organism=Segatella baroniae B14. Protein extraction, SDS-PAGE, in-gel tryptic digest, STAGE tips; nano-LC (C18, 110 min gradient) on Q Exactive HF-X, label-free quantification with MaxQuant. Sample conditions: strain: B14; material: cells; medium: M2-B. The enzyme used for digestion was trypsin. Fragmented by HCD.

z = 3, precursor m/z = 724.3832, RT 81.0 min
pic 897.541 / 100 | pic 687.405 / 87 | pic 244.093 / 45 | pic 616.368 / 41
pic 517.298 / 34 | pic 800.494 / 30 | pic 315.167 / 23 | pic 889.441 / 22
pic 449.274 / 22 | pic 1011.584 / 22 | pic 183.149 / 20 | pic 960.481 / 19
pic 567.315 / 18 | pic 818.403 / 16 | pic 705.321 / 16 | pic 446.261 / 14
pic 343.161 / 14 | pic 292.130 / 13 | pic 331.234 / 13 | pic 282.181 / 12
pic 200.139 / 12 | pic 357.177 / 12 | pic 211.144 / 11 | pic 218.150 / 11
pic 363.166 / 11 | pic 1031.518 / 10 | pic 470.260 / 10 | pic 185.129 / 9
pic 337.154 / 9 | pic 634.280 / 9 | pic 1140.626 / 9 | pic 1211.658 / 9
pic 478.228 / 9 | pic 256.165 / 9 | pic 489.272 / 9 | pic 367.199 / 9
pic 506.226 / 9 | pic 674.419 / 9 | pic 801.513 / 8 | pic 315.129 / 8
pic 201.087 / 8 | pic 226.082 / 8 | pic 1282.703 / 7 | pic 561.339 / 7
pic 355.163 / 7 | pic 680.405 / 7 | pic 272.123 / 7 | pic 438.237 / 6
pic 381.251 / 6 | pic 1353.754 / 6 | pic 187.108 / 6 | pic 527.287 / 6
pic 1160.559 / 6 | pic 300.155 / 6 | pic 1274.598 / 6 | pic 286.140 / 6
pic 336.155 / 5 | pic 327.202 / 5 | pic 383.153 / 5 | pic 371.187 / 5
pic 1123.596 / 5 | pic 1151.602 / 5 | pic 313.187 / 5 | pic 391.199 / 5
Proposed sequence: AGDVYQALAAAENPLAVADIAK
Match probability: 0.99
Runners-up: -
Formula: C96H155N25O32
Theoretical neutral mass: 2170.1270 Da
Error: +0.4 ppm
Protein match: Uncharacterized protein (PBR_2587, D8DYU2)
Residues: 36-57
Peak identities: 183.15 (PL-CO internal) | 185.13 (AL internal) | 200.14 (y2-H2O) | 201.09 (AE internal) | 211.14 (PL internal) | 218.15 (y2) | 226.08 (b3-H2O) | 244.09 (b3) | 256.17 (ALA internal) | 272.12 (GDV internal) | 282.18 (PLA internal) | 286.14 (VAD internal) | 292.13 (YQ internal) | 300.16 (ADI internal) | 313.19 (QAL internal) | 315.13 (AEN internal) | 315.17 (a4) | 327.20 (ALAA internal) | 331.23 (y3) | 343.16 (b4) | 357.18 (AVAD internal) | 363.17 (YQA internal) | 381.25 (PLAV internal) | 391.20 (VYQ internal) | 446.26 (y4) | 449.27 (y9^2) | 478.23 (a5) | 506.23 (b5) | 517.30 (y5) | 567.32 (PLAVAD internal) | 616.37 (y6) | 634.28 (b6) | 687.41 (y7) | 705.32 (b7) | 800.49 (y8) | 818.40 (b8) | 889.44 (b9) | 897.54 (y9) | 960.48 (b10) | 1011.58 (y10) | 1031.52 (b11) | 1123.60 (y11-NH3) | 1140.63 (y11) | 1160.56 (b12) | 1211.66 (y12) | 1274.60 (b13) | 1282.70 (y13)